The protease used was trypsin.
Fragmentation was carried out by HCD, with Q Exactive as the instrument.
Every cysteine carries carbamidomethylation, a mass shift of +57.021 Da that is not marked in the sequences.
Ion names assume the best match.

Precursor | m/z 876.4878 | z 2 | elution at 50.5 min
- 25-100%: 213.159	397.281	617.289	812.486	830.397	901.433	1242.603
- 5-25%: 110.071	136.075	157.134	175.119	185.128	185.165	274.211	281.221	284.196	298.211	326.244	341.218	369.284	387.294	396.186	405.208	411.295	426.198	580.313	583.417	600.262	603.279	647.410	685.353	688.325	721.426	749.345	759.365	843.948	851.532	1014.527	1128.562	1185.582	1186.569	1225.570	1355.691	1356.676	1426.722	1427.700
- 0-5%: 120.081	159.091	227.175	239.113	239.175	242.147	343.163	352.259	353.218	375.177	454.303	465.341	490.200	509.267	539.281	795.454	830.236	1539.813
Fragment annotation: [(175.119, "y1"), (405.208, "y3"), (617.289, "y5"), (688.325, "y6"), (759.365, "y7"), (830.397, "y8"), (901.433, "y9"), (1014.527, "y10"), (1128.562, "y11"), (1185.582, "y12"), (1242.603, "y13"), (1355.691, "y14"), (1426.722, "y15"), (1539.813, "y16"), (213.159, "b2"), (326.244, "b3"), (397.281, "b4"), (851.532, "b9"), (600.262, "y5-17"), (1225.570, "y13-17"), (721.426, "b8-17"), (185.165, "a2"), (369.284, "a4"), (157.134, "internal-IA-28"), (185.128, "internal-IA"), (227.175, "internal-LI"), (242.147, "internal-ALG"), (298.211, "internal-LIA"), (411.295, "internal-LIAL")]
Match: VLIALGGNLAAAAPDTER (confidence 0.65); else VLLALGGNLAAAAPDTER (confidence 0.30)
Observed mass: 1750.961 Da